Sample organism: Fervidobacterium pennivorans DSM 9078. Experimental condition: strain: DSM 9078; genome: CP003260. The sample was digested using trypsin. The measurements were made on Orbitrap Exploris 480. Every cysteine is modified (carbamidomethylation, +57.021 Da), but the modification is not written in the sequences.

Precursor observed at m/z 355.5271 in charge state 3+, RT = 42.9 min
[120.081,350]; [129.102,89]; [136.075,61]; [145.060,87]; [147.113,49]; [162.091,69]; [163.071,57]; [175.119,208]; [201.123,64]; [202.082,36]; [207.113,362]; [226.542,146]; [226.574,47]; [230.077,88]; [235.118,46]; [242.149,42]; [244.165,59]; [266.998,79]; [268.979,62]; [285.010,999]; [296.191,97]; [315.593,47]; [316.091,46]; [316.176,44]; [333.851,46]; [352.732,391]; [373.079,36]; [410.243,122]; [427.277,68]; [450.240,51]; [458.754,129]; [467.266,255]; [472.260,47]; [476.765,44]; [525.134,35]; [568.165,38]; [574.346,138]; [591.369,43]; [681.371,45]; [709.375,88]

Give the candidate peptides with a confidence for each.
MNDIFLRR
Conf.: 99%

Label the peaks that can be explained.
175.119 y1 +R
591.369 y4 +FLR
296.191 y4 2+
352.732 y5 2+ +I
410.243 y6 2+ +D
467.266 y7 2+ +N
427.277 y3-NH3
574.346 y4-NH3
458.754 y7-NH3 2+
120.081 imm F